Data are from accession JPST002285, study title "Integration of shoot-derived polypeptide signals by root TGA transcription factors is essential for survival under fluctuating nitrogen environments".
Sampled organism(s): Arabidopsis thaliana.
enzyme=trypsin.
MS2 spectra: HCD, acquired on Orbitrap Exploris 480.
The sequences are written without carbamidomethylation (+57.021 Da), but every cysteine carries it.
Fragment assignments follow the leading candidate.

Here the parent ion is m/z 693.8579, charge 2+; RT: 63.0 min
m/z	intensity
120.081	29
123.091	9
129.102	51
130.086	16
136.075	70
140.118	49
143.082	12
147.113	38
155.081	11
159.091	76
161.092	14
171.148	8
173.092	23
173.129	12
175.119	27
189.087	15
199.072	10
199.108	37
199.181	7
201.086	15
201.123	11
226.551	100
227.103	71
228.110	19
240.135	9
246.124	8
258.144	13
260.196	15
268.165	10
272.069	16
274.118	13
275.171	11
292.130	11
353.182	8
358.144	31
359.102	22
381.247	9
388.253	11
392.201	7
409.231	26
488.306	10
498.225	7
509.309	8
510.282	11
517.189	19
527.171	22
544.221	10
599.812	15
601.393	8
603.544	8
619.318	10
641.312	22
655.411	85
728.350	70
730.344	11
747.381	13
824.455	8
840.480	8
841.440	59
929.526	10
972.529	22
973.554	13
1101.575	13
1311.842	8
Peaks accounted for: y1 (147.113), y2 (275.171), y3 (388.253), y6 (655.411), y8 (972.529), y9 (1101.575), y10 2+ (599.812), b2 (189.087), y1-H2O (129.102), y1-NH3 (130.086), y7-NH3 (824.455), a2 (161.092), a3 (258.144), internal PGL (268.165), internal PEM (358.144), internal PGLI (381.247), internal PGLIQ (509.309), internal PEMW (544.221), imm(W) (159.091)
Candidate peptides: {"STPEMWPGLIQK": 0.99}
Mods: none
Formula: C63H99N15O18S
Bonds covered: 7 of 11
Neutral mass: 1385.701 Da